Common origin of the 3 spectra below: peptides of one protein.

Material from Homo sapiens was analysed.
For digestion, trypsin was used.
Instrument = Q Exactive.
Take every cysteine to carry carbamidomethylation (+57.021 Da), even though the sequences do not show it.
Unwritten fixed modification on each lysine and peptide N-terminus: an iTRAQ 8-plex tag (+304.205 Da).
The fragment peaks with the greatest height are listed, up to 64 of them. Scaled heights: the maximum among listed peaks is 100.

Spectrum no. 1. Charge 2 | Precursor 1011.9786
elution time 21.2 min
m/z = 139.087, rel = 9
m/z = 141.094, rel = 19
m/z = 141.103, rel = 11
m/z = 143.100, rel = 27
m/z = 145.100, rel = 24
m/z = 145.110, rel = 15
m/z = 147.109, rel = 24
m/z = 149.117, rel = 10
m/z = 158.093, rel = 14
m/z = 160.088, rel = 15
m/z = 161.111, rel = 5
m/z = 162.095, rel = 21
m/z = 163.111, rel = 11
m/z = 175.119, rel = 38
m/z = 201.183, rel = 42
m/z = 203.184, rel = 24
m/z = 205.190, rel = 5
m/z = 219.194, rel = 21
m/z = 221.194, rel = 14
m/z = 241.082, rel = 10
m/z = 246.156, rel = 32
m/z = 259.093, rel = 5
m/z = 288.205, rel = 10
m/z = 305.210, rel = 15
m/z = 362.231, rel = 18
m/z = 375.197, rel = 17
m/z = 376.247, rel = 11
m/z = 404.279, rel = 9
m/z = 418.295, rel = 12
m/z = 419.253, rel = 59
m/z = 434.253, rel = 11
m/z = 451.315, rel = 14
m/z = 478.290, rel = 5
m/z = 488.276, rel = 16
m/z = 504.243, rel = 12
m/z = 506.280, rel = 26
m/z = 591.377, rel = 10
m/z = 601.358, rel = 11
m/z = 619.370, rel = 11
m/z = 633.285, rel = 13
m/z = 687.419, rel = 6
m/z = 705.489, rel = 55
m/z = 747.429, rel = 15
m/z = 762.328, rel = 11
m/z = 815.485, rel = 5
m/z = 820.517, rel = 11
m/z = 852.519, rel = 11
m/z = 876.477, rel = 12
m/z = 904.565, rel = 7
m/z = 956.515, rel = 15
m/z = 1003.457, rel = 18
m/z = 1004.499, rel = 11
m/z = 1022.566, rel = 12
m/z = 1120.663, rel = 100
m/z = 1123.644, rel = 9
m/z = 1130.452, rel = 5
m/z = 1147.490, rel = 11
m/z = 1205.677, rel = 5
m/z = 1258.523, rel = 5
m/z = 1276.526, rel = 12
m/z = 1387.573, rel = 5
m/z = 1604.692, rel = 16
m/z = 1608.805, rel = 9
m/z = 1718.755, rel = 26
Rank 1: NSLQEQQEEEEEAR, confident
Fragment matches:
m/z = 139.087, rel = 9, ion = unassigned
m/z = 141.094, rel = 19, ion = unassigned
m/z = 141.103, rel = 11, ion = unassigned
m/z = 143.100, rel = 27, ion = unassigned
m/z = 145.100, rel = 24, ion = unassigned
m/z = 145.110, rel = 15, ion = unassigned
m/z = 147.109, rel = 24, ion = unassigned
m/z = 149.117, rel = 10, ion = unassigned
m/z = 158.093, rel = 14, ion = y1-NH3+
m/z = 160.088, rel = 15, ion = unassigned
m/z = 161.111, rel = 5, ion = unassigned
m/z = 162.095, rel = 21, ion = unassigned
m/z = 163.111, rel = 11, ion = unassigned
m/z = 175.119, rel = 38, ion = y1+
m/z = 201.183, rel = 42, ion = unassigned
m/z = 203.184, rel = 24, ion = unassigned
m/z = 205.190, rel = 5, ion = unassigned
m/z = 219.194, rel = 21, ion = unassigned
m/z = 221.194, rel = 14, ion = unassigned
m/z = 241.082, rel = 10, ion = unassigned
m/z = 246.156, rel = 32, ion = y2+
m/z = 259.093, rel = 5, ion = unassigned
m/z = 288.205, rel = 10, ion = unassigned
m/z = 305.210, rel = 15, ion = whole tag
m/z = 362.231, rel = 18, ion = unassigned
m/z = 375.197, rel = 17, ion = y3+
m/z = 376.247, rel = 11, ion = unassigned
m/z = 404.279, rel = 9, ion = unassigned
m/z = 418.295, rel = 12, ion = unassigned
m/z = 419.253, rel = 59, ion = b1+
m/z = 434.253, rel = 11, ion = unassigned
m/z = 451.315, rel = 14, ion = unassigned
m/z = 478.290, rel = 5, ion = a2+
m/z = 488.276, rel = 16, ion = b2-H2O+
m/z = 504.243, rel = 12, ion = y4+
m/z = 506.280, rel = 26, ion = b2+
m/z = 591.377, rel = 10, ion = a3+
m/z = 601.358, rel = 11, ion = b3-H2O+
m/z = 619.370, rel = 11, ion = b3+
m/z = 633.285, rel = 13, ion = y5+
m/z = 687.419, rel = 6, ion = unassigned
m/z = 705.489, rel = 55, ion = unassigned
m/z = 747.429, rel = 15, ion = b4+
m/z = 762.328, rel = 11, ion = y6+
m/z = 815.485, rel = 5, ion = unassigned
m/z = 820.517, rel = 11, ion = unassigned
m/z = 852.519, rel = 11, ion = unassigned
m/z = 876.477, rel = 12, ion = b5+
m/z = 904.565, rel = 7, ion = unassigned
m/z = 956.515, rel = 15, ion = unassigned
m/z = 1003.457, rel = 18, ion = precursor-NH3++
m/z = 1004.499, rel = 11, ion = unassigned
m/z = 1022.566, rel = 12, ion = unassigned
m/z = 1120.663, rel = 100, ion = unassigned
m/z = 1123.644, rel = 9, ion = unassigned
m/z = 1130.452, rel = 5, ion = y9-NH3+
m/z = 1147.490, rel = 11, ion = y9+
m/z = 1205.677, rel = 5, ion = unassigned
m/z = 1258.523, rel = 5, ion = y10-H2O+
m/z = 1276.526, rel = 12, ion = y10+
m/z = 1387.573, rel = 5, ion = y11-NH3+
m/z = 1604.692, rel = 16, ion = y13+
m/z = 1608.805, rel = 9, ion = unassigned
m/z = 1718.755, rel = 26, ion = unassigned

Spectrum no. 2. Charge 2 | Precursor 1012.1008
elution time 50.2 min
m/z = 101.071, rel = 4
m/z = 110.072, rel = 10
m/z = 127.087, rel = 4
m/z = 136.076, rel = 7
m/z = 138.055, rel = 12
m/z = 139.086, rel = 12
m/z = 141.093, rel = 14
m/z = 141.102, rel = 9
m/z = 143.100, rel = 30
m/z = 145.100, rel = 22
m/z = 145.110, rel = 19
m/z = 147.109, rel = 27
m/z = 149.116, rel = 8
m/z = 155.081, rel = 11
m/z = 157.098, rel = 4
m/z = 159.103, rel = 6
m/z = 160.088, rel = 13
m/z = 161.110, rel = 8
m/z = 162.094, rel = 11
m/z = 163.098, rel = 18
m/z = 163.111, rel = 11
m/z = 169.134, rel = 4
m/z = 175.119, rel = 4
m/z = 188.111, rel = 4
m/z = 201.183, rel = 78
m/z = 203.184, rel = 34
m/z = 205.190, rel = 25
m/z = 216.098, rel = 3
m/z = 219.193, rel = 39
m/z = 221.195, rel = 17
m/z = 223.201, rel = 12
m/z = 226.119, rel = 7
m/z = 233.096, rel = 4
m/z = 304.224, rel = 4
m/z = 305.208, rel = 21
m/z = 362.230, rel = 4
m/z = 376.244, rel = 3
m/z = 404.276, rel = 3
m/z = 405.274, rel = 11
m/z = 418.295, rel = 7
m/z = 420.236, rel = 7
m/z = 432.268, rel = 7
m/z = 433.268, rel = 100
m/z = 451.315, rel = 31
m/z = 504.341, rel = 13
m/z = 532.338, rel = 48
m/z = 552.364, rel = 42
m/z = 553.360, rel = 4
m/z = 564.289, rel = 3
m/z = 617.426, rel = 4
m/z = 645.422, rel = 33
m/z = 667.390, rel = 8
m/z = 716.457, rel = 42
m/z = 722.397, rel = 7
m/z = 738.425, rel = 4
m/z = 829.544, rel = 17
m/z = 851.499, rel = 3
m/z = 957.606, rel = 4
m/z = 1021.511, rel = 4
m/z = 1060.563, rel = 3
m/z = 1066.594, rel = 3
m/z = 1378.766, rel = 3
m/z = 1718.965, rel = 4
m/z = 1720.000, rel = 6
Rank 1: QVLALQSQLADTK, confident
Fragment matches:
m/z = 101.071, rel = 4, ion = Imm-Q
m/z = 110.072, rel = 10, ion = unassigned
m/z = 127.087, rel = 4, ion = unassigned
m/z = 136.076, rel = 7, ion = unassigned
m/z = 138.055, rel = 12, ion = unassigned
m/z = 139.086, rel = 12, ion = unassigned
m/z = 141.093, rel = 14, ion = unassigned
m/z = 141.102, rel = 9, ion = unassigned
m/z = 143.100, rel = 30, ion = unassigned
m/z = 145.100, rel = 22, ion = unassigned
m/z = 145.110, rel = 19, ion = unassigned
m/z = 147.109, rel = 27, ion = unassigned
m/z = 149.116, rel = 8, ion = unassigned
m/z = 155.081, rel = 11, ion = unassigned
m/z = 157.098, rel = 4, ion = unassigned
m/z = 159.103, rel = 6, ion = unassigned
m/z = 160.088, rel = 13, ion = unassigned
m/z = 161.110, rel = 8, ion = unassigned
m/z = 162.094, rel = 11, ion = unassigned
m/z = 163.098, rel = 18, ion = unassigned
m/z = 163.111, rel = 11, ion = unassigned
m/z = 169.134, rel = 4, ion = unassigned
m/z = 175.119, rel = 4, ion = unassigned
m/z = 188.111, rel = 4, ion = unassigned
m/z = 201.183, rel = 78, ion = unassigned
m/z = 203.184, rel = 34, ion = unassigned
m/z = 205.190, rel = 25, ion = unassigned
m/z = 216.098, rel = 3, ion = unassigned
m/z = 219.193, rel = 39, ion = unassigned
m/z = 221.195, rel = 17, ion = unassigned
m/z = 223.201, rel = 12, ion = unassigned
m/z = 226.119, rel = 7, ion = unassigned
m/z = 233.096, rel = 4, ion = unassigned
m/z = 304.224, rel = 4, ion = unassigned
m/z = 305.208, rel = 21, ion = unassigned
m/z = 362.230, rel = 4, ion = unassigned
m/z = 376.244, rel = 3, ion = unassigned
m/z = 404.276, rel = 3, ion = unassigned
m/z = 405.274, rel = 11, ion = a1+
m/z = 418.295, rel = 7, ion = unassigned
m/z = 420.236, rel = 7, ion = unassigned
m/z = 432.268, rel = 7, ion = unassigned
m/z = 433.268, rel = 100, ion = b1+
m/z = 451.315, rel = 31, ion = y1+
m/z = 504.341, rel = 13, ion = a2+
m/z = 532.338, rel = 48, ion = b2+
m/z = 552.364, rel = 42, ion = y2+
m/z = 553.360, rel = 4, ion = unassigned
m/z = 564.289, rel = 3, ion = unassigned
m/z = 617.426, rel = 4, ion = a3+
m/z = 645.422, rel = 33, ion = b3+
m/z = 667.390, rel = 8, ion = y3+
m/z = 716.457, rel = 42, ion = b4+
m/z = 722.397, rel = 7, ion = unassigned
m/z = 738.425, rel = 4, ion = y4+
m/z = 829.544, rel = 17, ion = b5+
m/z = 851.499, rel = 3, ion = y5+
m/z = 957.606, rel = 4, ion = b6+
m/z = 1021.511, rel = 4, ion = unassigned
m/z = 1060.563, rel = 3, ion = unassigned
m/z = 1066.594, rel = 3, ion = y7+
m/z = 1378.766, rel = 3, ion = y10+
m/z = 1718.965, rel = 4, ion = unassigned
m/z = 1720.000, rel = 6, ion = unassigned

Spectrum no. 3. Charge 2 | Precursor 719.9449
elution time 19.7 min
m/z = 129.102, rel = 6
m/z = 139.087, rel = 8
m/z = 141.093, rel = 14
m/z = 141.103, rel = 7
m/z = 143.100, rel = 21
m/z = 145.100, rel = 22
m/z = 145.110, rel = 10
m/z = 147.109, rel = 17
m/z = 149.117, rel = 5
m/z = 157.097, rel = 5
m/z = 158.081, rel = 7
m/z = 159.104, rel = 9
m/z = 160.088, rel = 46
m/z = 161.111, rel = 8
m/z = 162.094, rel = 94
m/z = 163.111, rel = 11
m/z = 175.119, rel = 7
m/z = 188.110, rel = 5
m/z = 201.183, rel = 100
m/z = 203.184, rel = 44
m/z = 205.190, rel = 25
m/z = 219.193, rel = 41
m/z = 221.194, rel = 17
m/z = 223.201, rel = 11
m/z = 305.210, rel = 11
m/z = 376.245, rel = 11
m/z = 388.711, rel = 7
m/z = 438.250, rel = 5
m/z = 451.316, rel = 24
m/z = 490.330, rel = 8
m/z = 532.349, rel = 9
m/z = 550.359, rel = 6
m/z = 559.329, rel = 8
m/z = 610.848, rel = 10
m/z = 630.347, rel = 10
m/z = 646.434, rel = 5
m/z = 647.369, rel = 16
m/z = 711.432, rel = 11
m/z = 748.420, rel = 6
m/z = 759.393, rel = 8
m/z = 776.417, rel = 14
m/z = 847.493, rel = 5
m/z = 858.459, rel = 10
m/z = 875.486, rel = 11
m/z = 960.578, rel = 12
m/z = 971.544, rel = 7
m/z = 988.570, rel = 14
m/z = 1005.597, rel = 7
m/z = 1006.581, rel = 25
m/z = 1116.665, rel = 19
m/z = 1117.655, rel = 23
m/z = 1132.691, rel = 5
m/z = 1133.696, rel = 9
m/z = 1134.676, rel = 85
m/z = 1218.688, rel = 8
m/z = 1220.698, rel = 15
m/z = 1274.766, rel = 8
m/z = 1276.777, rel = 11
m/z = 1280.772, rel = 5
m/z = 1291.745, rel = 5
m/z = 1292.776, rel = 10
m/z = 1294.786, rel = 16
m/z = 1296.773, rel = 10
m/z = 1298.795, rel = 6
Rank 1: ARDEVIK, confident
Fragment matches:
m/z = 129.102, rel = 6, ion = unassigned
m/z = 139.087, rel = 8, ion = unassigned
m/z = 141.093, rel = 14, ion = unassigned
m/z = 141.103, rel = 7, ion = unassigned
m/z = 143.100, rel = 21, ion = unassigned
m/z = 145.100, rel = 22, ion = unassigned
m/z = 145.110, rel = 10, ion = unassigned
m/z = 147.109, rel = 17, ion = unassigned
m/z = 149.117, rel = 5, ion = unassigned
m/z = 157.097, rel = 5, ion = unassigned
m/z = 158.081, rel = 7, ion = unassigned
m/z = 159.104, rel = 9, ion = unassigned
m/z = 160.088, rel = 46, ion = unassigned
m/z = 161.111, rel = 8, ion = unassigned
m/z = 162.094, rel = 94, ion = unassigned
m/z = 163.111, rel = 11, ion = unassigned
m/z = 175.119, rel = 7, ion = unassigned
m/z = 188.110, rel = 5, ion = unassigned
m/z = 201.183, rel = 100, ion = unassigned
m/z = 203.184, rel = 44, ion = unassigned
m/z = 205.190, rel = 25, ion = unassigned
m/z = 219.193, rel = 41, ion = unassigned
m/z = 221.194, rel = 17, ion = unassigned
m/z = 223.201, rel = 11, ion = unassigned
m/z = 305.210, rel = 11, ion = whole tag
m/z = 376.245, rel = 11, ion = b1+
m/z = 388.711, rel = 7, ion = b4++
m/z = 438.250, rel = 5, ion = b5++
m/z = 451.316, rel = 24, ion = y1+
m/z = 490.330, rel = 8, ion = unassigned
m/z = 532.349, rel = 9, ion = b2+
m/z = 550.359, rel = 6, ion = unassigned
m/z = 559.329, rel = 8, ion = unassigned
m/z = 610.848, rel = 10, ion = unassigned
m/z = 630.347, rel = 10, ion = b3-NH3+
m/z = 646.434, rel = 5, ion = y3-NH3+
m/z = 647.369, rel = 16, ion = b3+
m/z = 711.432, rel = 11, ion = precursor-NH3++
m/z = 748.420, rel = 6, ion = a4+
m/z = 759.393, rel = 8, ion = b4-NH3+
m/z = 776.417, rel = 14, ion = b4+
m/z = 847.493, rel = 5, ion = a5+
m/z = 858.459, rel = 10, ion = b5-NH3+
m/z = 875.486, rel = 11, ion = b5+
m/z = 960.578, rel = 12, ion = a6+
m/z = 971.544, rel = 7, ion = b6-NH3+
m/z = 988.570, rel = 14, ion = b6+
m/z = 1005.597, rel = 7, ion = unassigned
m/z = 1006.581, rel = 25, ion = unassigned
m/z = 1116.665, rel = 19, ion = unassigned
m/z = 1117.655, rel = 23, ion = unassigned
m/z = 1132.691, rel = 5, ion = unassigned
m/z = 1133.696, rel = 9, ion = unassigned
m/z = 1134.676, rel = 85, ion = unassigned
m/z = 1218.688, rel = 8, ion = unassigned
m/z = 1220.698, rel = 15, ion = unassigned
m/z = 1274.766, rel = 8, ion = unassigned
m/z = 1276.777, rel = 11, ion = unassigned
m/z = 1280.772, rel = 5, ion = unassigned
m/z = 1291.745, rel = 5, ion = unassigned
m/z = 1292.776, rel = 10, ion = unassigned
m/z = 1294.786, rel = 16, ion = unassigned
m/z = 1296.773, rel = 10, ion = unassigned
m/z = 1298.795, rel = 6, ion = unassigned

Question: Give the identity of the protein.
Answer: Myosin-10 (MYH10, P35580).